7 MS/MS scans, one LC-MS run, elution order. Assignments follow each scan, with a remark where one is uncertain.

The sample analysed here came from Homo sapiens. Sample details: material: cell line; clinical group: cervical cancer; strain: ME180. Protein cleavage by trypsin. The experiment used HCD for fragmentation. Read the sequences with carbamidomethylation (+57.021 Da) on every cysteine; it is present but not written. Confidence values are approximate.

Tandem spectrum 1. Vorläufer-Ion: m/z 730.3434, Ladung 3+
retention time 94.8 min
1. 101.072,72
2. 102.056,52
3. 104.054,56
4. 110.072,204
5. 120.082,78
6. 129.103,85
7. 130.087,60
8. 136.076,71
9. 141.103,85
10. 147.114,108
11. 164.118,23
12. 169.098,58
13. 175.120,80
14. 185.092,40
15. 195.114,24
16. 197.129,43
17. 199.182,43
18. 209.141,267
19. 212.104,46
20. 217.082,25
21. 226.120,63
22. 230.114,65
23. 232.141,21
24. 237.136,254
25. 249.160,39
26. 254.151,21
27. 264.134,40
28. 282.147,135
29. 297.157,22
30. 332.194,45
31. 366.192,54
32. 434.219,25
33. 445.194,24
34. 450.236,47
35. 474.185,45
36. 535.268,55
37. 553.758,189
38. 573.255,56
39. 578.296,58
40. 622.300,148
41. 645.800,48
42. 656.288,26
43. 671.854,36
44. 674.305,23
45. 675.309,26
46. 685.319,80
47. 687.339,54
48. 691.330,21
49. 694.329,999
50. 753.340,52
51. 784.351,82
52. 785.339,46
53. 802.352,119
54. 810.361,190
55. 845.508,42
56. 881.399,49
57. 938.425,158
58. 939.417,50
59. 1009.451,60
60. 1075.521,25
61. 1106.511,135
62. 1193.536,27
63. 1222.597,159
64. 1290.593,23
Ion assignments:
| m/z | ion |
|---|---|
| 175.120 | y1 |
| 232.141 | y2 |
| 434.219 | y4 |
| 535.268 | y5 |
| 622.300 | y6 |
| 753.340 | y7 |
| 810.361 | y8 |
| 881.399 | y9 |
| 938.425 | y10 |
| 1009.451 | y11 |
| 1106.511 | y12 |
| 553.758 | y12 2+ |
| 1193.536 | y13 |
| 1290.593 | y14 |
| 645.800 | y14 2+ |
| 694.329 | y15 2+ |
| 445.194 | b4 |
| 573.255 | b5 |
| 674.305 | b6 |
| 802.352 | b7 |
| 685.319 | y15-H2O 2+ |
| 169.098 | b2-H2O |
| 656.288 | b6-H2O |
| 784.351 | b7-H2O |
| 785.339 | b7-NH3 |
| 185.092 | int(PS) |
| 195.114 | int(PP) |
| 212.104 | int(QT-H2O) |
| 217.082 | int(SE) |
| 226.120 | int(QP) |
| 230.114 | int(QT) |
| 264.134 | int(PPS-H2O) |
| 282.147 | int(PPS) |
| 297.157 | int(PAGA) |
| 450.236 | int(PPSPA) |
| 474.185 | int(SEEQ) |
| 101.072 | imm(Q) |
| 102.056 | imm(E) |
| 104.054 | imm(M) |
Rank 1: VSEEQTQPPSPAGAGMSTAMGR [secure, 99%]
Modified residues: none
Elemental formula: C88H145N27O34S2
Monoisotopic mass: 2187.9889 Da
Backbone bonds with an ion: 17 of 21

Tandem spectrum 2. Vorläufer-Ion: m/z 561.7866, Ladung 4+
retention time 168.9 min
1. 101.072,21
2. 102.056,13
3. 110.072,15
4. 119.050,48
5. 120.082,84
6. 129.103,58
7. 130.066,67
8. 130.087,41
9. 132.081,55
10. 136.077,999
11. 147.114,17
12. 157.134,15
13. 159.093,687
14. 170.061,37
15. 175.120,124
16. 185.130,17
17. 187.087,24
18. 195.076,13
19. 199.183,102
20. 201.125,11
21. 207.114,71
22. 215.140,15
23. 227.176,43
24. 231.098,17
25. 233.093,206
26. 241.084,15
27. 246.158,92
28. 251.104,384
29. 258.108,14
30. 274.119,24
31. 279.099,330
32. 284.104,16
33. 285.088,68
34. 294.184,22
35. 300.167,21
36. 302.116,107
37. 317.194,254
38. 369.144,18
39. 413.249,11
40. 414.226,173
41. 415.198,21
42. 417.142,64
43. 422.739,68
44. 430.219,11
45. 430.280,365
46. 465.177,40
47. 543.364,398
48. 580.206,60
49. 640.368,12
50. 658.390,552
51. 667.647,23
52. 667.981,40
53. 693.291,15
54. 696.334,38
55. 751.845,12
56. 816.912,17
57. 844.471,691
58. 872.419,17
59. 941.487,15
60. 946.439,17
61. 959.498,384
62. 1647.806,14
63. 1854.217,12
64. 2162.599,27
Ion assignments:
| m/z | ion |
|---|---|
| 175.120 | y1 |
| 246.158 | y2 |
| 317.194 | y3 |
| 430.280 | y4 |
| 543.364 | y5 |
| 658.390 | y6 |
| 844.471 | y7 |
| 422.739 | y7 2+ |
| 959.498 | y8 |
| 300.167 | y3-NH3 |
| 413.249 | y4-NH3 |
| 414.226 | y7-NH3 2+ |
| 941.487 | y8-H2O |
| 157.134 | int(LA-CO) |
| 185.130 | int(LA) |
| 199.183 | int(LL-CO) |
| 227.176 | int(LL) |
| 251.104 | int(YD-CO) |
| 274.119 | int(DW-CO) |
| 279.099 | int(YD) |
| 302.116 | int(DW) |
| 415.198 | int(WDL) |
| 417.142 | int(DWD) |
| 465.177 | int(YDW) |
| 580.206 | int(YDWD) |
| 101.072 | imm(Q) |
| 102.056 | imm(E) |
| 120.082 | imm(F) |
| 136.077 | imm(Y) |
| 159.093 | imm(W) |
Rank 1: (carb)-KLGEFFQTKYDWDLLAAR [favoured, 75%] / KLGEFFQTK(carb)YDWDLLAAR [outside chance, 15%]
Same sequence; the site is what is uncertain.

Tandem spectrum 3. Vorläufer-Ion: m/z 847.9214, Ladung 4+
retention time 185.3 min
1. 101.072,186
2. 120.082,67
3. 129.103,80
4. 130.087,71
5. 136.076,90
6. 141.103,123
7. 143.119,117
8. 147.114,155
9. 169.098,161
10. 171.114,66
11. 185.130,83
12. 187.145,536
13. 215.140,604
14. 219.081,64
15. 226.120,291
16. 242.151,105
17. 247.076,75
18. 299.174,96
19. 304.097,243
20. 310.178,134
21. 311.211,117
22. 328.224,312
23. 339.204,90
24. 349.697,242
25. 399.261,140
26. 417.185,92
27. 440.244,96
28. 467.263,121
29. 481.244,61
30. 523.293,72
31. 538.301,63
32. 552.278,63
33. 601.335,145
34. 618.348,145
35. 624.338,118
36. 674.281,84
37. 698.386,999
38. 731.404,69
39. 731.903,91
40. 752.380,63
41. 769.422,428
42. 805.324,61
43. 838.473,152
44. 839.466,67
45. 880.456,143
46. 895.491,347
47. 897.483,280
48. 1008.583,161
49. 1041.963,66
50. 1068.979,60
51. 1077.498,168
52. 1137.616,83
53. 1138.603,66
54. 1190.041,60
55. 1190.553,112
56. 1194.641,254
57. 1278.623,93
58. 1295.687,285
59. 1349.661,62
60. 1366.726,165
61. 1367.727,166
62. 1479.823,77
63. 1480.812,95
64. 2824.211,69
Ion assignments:
| m/z | ion |
|---|---|
| 147.114 | y1 |
| 601.335 | y6 |
| 698.386 | y7 |
| 349.697 | y7 2+ |
| 769.422 | y8 |
| 897.483 | y9 |
| 618.348 | y13 2+ |
| 247.076 | b2 |
| 304.097 | b3 |
| 417.185 | b4 |
| 674.281 | b6 |
| 805.324 | b7 |
| 1041.963 | b21 2+ |
| 1077.498 | b22 2+ |
| 1190.041 | b25 2+ |
| 129.103 | y1-H2O |
| 130.087 | y1-NH3 |
| 880.456 | y9-NH3 |
| 440.244 | y9-H2O 2+ |
| 1349.661 | y29-NH3 2+ |
| 1068.979 | b22-NH3 2+ |
| 219.081 | a2 |
| 226.120 | int(PAG) |
| 242.151 | int(AGI) |
| 299.174 | int(GLQ) |
| 339.204 | int(PAGI) |
| 467.263 | int(PAGIQ) |
| 481.244 | int(PPQSA) |
| 538.301 | int(PAGIQA) |
| 552.278 | int(PPQSAA) |
| 101.072 | imm(Q) |
| 1190.553 | b25 2+ iso1 |
Rank 1: DMGLQEMAGQLQAATHQGSGAAPAGIQAPPQSAAK [probable, 90%]
Modified residues: none
Elemental formula: C141H230N44O49S2
Monoisotopic mass: 3387.6300 Da
Backbone bonds with an ion: 13 of 34

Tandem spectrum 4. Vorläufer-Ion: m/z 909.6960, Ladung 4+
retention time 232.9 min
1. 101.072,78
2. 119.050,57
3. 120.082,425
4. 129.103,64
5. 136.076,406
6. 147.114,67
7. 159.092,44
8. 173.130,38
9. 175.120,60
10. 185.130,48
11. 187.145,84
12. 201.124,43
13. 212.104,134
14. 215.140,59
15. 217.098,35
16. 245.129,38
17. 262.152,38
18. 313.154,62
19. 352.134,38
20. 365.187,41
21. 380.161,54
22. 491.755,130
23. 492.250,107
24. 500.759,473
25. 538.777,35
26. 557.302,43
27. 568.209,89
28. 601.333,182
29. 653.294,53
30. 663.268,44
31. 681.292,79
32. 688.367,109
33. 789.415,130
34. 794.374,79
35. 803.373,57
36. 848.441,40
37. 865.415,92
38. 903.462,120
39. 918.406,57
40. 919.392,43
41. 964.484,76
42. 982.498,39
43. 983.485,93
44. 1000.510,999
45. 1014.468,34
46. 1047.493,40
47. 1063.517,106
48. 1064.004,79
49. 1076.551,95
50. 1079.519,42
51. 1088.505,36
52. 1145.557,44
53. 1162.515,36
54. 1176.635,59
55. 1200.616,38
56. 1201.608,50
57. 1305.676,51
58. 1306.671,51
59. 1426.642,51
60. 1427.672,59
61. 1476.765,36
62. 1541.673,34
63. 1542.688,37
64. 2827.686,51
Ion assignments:
| m/z | ion |
|---|---|
| 175.120 | y1 |
| 262.152 | y2 |
| 601.333 | y5 |
| 688.367 | y6 |
| 789.415 | y7 |
| 903.462 | y8 |
| 1000.510 | y9 |
| 500.759 | y9 2+ |
| 557.302 | y10 2+ |
| 1200.616 | y11 |
| 352.134 | b3 |
| 568.209 | b5 |
| 681.292 | b6 |
| 794.374 | b7 |
| 865.415 | b8 |
| 964.484 | b9 |
| 1079.519 | b10 |
| 1063.517 | b20 2+ |
| 245.129 | y2-NH3 |
| 982.498 | y9-H2O |
| 983.485 | y9-NH3 |
| 491.755 | y9-H2O 2+ |
| 492.250 | y9-NH3 2+ |
| 173.130 | int(SL-CO) |
| 185.130 | int(LA) |
| 201.124 | int(SL) |
| 212.104 | int(PN) |
| 313.154 | int(PNT) |
| 120.082 | imm(F) |
| 136.076 | imm(Y) |
Rank 1: MGYTDILAVDPDEPVHGAPFYFSLPNTSPEISR [secure, 99%]
Modified residues: none
Elemental formula: C165H243N39O52S
Monoisotopic mass: 3634.7290 Da
Backbone bonds with an ion: 17 of 32

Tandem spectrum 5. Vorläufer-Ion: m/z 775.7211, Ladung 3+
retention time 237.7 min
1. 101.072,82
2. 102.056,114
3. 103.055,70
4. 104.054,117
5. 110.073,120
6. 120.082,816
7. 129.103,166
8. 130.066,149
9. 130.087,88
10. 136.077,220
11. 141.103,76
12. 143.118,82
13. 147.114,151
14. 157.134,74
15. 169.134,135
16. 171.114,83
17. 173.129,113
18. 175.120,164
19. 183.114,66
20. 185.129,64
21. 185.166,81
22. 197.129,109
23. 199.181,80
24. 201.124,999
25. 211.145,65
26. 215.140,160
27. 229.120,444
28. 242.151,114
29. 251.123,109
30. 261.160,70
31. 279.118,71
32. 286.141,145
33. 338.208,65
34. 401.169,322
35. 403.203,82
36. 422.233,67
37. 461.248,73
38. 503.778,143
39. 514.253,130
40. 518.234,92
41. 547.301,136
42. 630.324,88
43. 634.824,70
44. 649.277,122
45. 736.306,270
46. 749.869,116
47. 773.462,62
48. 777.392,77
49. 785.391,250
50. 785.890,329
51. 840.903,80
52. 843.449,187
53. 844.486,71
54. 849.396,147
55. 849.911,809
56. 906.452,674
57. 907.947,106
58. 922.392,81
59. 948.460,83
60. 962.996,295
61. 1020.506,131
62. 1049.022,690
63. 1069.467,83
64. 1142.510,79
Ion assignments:
| m/z | ion |
|---|---|
| 175.120 | y1 |
| 461.248 | y5 |
| 503.778 | y9 2+ |
| 634.824 | y11 2+ |
| 749.869 | y13 2+ |
| 785.391 | y14 2+ |
| 849.911 | y15 2+ |
| 906.452 | y16 2+ |
| 962.996 | y17 2+ |
| 1020.506 | y18 2+ |
| 1049.022 | y19 2+ |
| 229.120 | b2 |
| 286.141 | b3 |
| 401.169 | b4 |
| 514.253 | b5 |
| 840.903 | y15-H2O 2+ |
| 785.890 | b14-H2O 2+ |
| 201.124 | a2 |
| 143.118 | int(LG-CO) |
| 171.114 | int(LG) |
| 261.160 | int(LF) |
| 102.056 | imm(E) |
| 120.082 | imm(F) |
Rank 1: DLGDLIEATEFDRLFEGTGAR [secure, 99%]
Modified residues: none
Elemental formula: C101H157N27O36
Monoisotopic mass: 2324.1285 Da
Backbone bonds with an ion: 11 of 20

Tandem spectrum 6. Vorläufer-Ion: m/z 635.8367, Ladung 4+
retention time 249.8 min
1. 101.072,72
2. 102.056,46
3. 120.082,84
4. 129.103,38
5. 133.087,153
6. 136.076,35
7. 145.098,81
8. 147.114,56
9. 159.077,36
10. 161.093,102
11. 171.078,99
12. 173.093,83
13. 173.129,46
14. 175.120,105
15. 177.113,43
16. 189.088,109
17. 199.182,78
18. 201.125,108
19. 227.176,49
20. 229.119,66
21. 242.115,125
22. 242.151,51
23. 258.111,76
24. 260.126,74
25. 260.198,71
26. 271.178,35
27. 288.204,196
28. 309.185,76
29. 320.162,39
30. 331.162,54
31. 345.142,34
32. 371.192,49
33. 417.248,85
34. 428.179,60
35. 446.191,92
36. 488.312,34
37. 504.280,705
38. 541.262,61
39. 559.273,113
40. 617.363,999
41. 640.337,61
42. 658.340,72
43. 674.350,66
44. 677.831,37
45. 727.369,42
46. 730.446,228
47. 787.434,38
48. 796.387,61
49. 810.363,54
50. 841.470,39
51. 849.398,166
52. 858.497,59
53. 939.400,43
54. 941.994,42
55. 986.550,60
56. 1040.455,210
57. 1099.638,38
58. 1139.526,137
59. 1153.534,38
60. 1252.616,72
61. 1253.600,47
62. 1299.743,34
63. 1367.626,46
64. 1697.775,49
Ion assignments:
| m/z | ion |
|---|---|
| 175.120 | y1 |
| 288.204 | y2 |
| 417.248 | y3 |
| 504.280 | y4 |
| 617.363 | y5 |
| 309.185 | y5 2+ |
| 730.446 | y6 |
| 1299.743 | y11 |
| 941.994 | y16 2+ |
| 189.088 | b2 |
| 260.126 | b3 |
| 331.162 | b4 |
| 446.191 | b5 |
| 559.273 | b6 |
| 658.340 | b7 |
| 677.831 | b13 2+ |
| 727.369 | b14 2+ |
| 1697.775 | b16 |
| 849.398 | b16 2+ |
| 271.178 | y2-NH3 |
| 171.078 | b2-H2O |
| 242.115 | b3-H2O |
| 428.179 | b5-H2O |
| 541.262 | b6-H2O |
| 640.337 | b7-H2O |
| 161.093 | a2 |
| 159.077 | int(SA) |
| 173.129 | int(VT-CO) |
| 199.182 | int(LI-CO) |
| 201.125 | int(VT) |
| 227.176 | int(LI) |
| 229.119 | int(DL) |
| 258.111 | int(AAD) |
| 345.142 | int(SAAD) |
| 371.192 | int(AADL) |
| 102.056 | imm(E) |
Rank 1: TSAADLVTETDHLVEDLIISELR [secure, 99%]
Modified residues: none
Elemental formula: C109H182N28O41
Monoisotopic mass: 2539.3017 Da
Backbone bonds with an ion: 16 of 22

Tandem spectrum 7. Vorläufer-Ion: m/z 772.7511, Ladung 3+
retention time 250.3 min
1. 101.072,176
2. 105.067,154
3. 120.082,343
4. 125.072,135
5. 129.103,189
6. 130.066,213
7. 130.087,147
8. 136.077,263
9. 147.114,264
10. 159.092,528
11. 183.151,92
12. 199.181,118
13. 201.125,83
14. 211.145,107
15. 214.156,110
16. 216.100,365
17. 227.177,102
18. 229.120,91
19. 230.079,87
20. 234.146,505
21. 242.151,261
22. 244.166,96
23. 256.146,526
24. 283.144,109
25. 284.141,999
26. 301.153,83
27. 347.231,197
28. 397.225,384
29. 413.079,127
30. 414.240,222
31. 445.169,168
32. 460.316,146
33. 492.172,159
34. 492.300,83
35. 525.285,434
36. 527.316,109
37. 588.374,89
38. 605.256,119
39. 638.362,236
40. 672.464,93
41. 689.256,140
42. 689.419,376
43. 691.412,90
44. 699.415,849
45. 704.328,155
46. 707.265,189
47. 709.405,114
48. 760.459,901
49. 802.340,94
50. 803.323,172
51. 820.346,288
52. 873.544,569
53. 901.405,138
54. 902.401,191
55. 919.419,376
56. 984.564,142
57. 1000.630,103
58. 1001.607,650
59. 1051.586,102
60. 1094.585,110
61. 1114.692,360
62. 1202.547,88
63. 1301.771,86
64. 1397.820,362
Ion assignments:
| m/z | ion |
|---|---|
| 147.114 | y1 |
| 234.146 | y2 |
| 347.231 | y3 |
| 460.316 | y4 |
| 588.374 | y5 |
| 689.419 | y6 |
| 760.459 | y7 |
| 873.544 | y8 |
| 1001.607 | y9 |
| 1114.692 | y10 |
| 1397.820 | y12 |
| 699.415 | y12 2+ |
| 216.100 | b2 |
| 445.169 | b4 |
| 707.265 | b6 |
| 820.346 | b7 |
| 919.419 | b8 |
| 1202.547 | b10 |
| 129.103 | y1-H2O |
| 130.087 | y1-NH3 |
| 492.300 | y9-H2O 2+ |
| 689.256 | b6-H2O |
| 802.340 | b7-H2O |
| 803.323 | b7-NH3 |
| 901.405 | b8-H2O |
| 902.401 | b8-NH3 |
| 199.181 | int(LI-CO) |
| 201.125 | int(IS) |
| 214.156 | int(LQ-CO) |
| 227.177 | int(LI) |
| 229.120 | int(DL) |
| 230.079 | int(ND) |
| 242.151 | int(LQ) |
| 256.146 | int(PW-CO) |
| 283.144 | int(ATQ-H2O) |
| 284.141 | int(PW) |
| 301.153 | int(ATQ) |
| 397.225 | int(PWL) |
| 414.240 | int(QIAT) |
| 492.172 | int(NDFD) |
| 525.285 | int(PWLQ) |
| 709.405 | int(PWLQIA) |
| 101.072 | imm(Q) |
| 120.082 | imm(F) |
| 159.092 | imm(W) |
Rank 1: SQNDFDLVPWLQIATQLISK [secure, 99%]
Modified residues: none
Elemental formula: C106H166N26O32
Monoisotopic mass: 2315.2161 Da
Backbone bonds with an ion: 15 of 19